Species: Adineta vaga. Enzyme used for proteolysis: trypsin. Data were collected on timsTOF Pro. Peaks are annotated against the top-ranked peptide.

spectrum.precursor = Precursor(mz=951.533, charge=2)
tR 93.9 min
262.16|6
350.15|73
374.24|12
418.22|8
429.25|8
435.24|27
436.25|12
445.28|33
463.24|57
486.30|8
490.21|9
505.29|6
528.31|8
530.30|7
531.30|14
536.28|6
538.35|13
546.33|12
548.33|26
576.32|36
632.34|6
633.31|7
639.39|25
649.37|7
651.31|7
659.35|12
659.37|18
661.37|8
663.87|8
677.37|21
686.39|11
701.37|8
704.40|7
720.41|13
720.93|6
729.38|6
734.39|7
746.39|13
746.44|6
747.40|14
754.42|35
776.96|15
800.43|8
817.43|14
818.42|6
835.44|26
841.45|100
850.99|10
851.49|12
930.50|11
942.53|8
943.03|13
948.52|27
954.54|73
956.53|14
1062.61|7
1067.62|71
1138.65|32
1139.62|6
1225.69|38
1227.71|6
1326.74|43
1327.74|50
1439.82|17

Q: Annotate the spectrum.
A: y4 (538.35), y5 (639.39), y6 (754.42), y7 (841.45), y8 (954.54), y9 (1067.62), y10 (1138.65), y11 (1225.69), y12 (1326.74), y12++ (663.87), y13 (1439.82), y14++ (776.96), b3 (350.15), b4 (463.24), b5 (576.32), b6 (677.37), b8 (835.44), b9 (948.52), b6-H2O (659.35), b7-H2O (746.39), b8-H2O (817.43), a4 (435.24), a5 (548.33), a6 (649.37), parent-H2O++ (942.53), FLL internal (374.24), AFLL internal (445.28), parent-H2O++ 13C (943.03), y12 13C (1327.74)

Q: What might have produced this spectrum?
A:
1. MAFLLTSAILSDTLHLR: secure, 99%

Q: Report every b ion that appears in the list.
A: b3, b4, b5, b6, b8 and b9.

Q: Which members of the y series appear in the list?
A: y4, y5, y6, y7, y8, y9, y10, y11, y12, y13 and y14.

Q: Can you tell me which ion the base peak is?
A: m/z 841.45 represents y7, namely the last 7 residues (SDTLHLR), charge 1+.